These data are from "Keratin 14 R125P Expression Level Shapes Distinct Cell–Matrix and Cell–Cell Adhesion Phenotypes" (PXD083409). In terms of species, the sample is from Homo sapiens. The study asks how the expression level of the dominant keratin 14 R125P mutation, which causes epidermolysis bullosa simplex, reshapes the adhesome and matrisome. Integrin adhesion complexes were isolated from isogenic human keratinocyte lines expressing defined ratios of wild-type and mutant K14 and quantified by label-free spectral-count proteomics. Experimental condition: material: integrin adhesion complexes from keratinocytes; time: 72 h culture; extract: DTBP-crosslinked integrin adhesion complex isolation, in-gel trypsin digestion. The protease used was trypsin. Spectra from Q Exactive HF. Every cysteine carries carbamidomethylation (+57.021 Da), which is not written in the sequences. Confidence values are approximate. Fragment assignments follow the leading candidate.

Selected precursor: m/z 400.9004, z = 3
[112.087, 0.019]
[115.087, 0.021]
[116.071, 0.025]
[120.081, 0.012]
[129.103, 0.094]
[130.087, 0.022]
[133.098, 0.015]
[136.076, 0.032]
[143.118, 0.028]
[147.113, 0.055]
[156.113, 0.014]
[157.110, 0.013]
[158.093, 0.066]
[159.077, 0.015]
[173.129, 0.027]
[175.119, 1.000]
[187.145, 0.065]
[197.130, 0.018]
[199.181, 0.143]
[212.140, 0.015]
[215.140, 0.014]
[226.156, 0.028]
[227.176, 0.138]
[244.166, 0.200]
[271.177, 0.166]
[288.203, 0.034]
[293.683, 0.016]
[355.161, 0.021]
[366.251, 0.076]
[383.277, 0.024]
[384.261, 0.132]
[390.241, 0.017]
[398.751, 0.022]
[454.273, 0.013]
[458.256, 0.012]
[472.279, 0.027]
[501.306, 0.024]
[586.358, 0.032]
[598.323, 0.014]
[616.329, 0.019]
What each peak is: y(1)-H2O = 129.103 | y(1)-NH3 = 130.087 | y(1) = 147.113 | y(2)-H2O = 226.156 | y(2) = 244.166 | b(4)-H2O = 454.273 | y(4) = 458.256 | b(4) = 472.279 | y(6)-H2O = 598.323 | y(6) = 616.329
Candidate sequences:
1. KLTELGTVDPK (0.90)
PTMs: none; Elemental formula: C53H93N13O18; Calculated monoisotopic mass: 1199.6762 Da; Error: +2.7 ppm; Share of listed intensity explained: 18%; Backbone bonds with an ion: 5 of 10; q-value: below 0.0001; Protein: Ras GTPase-activating-like protein IQGAP1 (IQGAP1, P46940); Species: Homo sapiens; Residues the ladder does not order: K1-E4, G6-T7, V8-D9